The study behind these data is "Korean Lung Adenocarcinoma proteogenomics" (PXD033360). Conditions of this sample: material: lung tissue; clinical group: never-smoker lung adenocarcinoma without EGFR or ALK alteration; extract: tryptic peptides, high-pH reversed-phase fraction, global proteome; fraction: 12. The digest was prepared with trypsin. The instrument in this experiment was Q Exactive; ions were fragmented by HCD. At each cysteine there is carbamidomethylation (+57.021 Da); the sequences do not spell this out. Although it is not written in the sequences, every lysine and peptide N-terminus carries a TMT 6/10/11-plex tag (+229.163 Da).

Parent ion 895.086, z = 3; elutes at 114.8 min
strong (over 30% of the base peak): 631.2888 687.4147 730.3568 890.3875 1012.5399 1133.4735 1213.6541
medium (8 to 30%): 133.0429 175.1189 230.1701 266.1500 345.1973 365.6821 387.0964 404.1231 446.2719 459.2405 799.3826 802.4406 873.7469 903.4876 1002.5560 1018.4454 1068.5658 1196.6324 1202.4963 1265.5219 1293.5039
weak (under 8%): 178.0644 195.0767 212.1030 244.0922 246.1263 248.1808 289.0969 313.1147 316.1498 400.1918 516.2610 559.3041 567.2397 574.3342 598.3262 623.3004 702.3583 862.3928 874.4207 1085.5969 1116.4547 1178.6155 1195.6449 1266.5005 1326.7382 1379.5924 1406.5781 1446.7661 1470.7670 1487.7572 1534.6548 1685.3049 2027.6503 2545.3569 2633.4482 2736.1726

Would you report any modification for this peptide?
Yes, this peptide has oxidation on M12.

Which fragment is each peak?
b4 = 631.29 | b5 = 730.36 | y6 = 687.41 | b6 = 890.39 | b8 = 1133.47 | y11-CH4SO = 1213.65 | y7 = 802.44 | CQD internal = 404.12 | y1 = 175.12 | b9 = 1293.50 | Imm-C(cam) = 133.04 | y8 = 903.49 | whole tag = 230.17 | b7 = 1018.45 | b1 = 345.20 | y9 = 1002.56 | y4 = 446.27 | b2 = 459.24 | precursor-CH4SO^3 = 873.75 | CQ internal = 289.10 | QD internal = 244.09 | b10 = 1406.58 | y10-CH4SO = 1085.60 | b8-NH3 = 1116.45 | y12-CH4SO = 1326.74 | b3 = 516.26 | a6 = 862.39 | a5 = 702.36 | y5 = 574.33 | b11 = 1534.65 | VTD internal = 316.15

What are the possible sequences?
1. DNGDVCQDCIQM(ox)VTDIQTAVR | 0.99

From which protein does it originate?
Prosaposin (PSAP, P07602), residues 193 to 213.

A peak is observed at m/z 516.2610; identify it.
m/z 516.2610, ion b3, the first 3 residues (DNG), charge 1+.